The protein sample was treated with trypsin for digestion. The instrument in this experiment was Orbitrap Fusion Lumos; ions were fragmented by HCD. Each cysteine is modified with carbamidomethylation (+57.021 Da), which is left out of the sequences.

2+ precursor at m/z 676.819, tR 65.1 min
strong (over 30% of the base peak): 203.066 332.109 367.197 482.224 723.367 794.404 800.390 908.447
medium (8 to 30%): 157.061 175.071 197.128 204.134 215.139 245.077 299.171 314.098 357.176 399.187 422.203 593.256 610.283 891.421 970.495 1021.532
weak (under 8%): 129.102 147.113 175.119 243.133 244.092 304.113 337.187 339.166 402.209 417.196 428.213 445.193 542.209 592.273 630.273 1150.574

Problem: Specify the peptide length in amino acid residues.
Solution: 12 residues long.

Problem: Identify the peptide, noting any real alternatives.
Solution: SDEINALQDYGK
Estimated confidence: near certain, 99%

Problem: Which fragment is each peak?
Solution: 908.447 [y8], 332.109 [b3], 203.066 [b2], 723.367 [y6], 794.404 [y7], 367.197 [y3], 482.224 [y4], 610.283 [y5], 1021.532 [y9], 204.134 [y2], 175.071 [a2], 593.256 [y5-NH3], 891.421 [y8-NH3], 299.171 [int(INA)], 245.077 [int(DE)], 357.176 [int(EIN)], 215.139 [int(EI-CO)], 314.098 [b3-H2O], 339.166 [int(EIN-H2O)], 445.193 [b4], 592.273 [y5-H2O], 1150.574 [y10], 630.273 [b6], 129.102 [y1-H2O], 417.196 [a4], 542.209 [b5-NH3], 428.213 [int(EINA)], 304.113 [a3], 147.113 [y1], 243.133 [int(EI)], 244.092 [int(QD)]

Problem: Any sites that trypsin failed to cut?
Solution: Missed sites: 0.

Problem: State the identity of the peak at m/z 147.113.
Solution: The ion y1 gives the peak at m/z 147.113; it corresponds to the last residue (K), charge 1+.

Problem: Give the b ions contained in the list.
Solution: b2, b3, b4 and b6.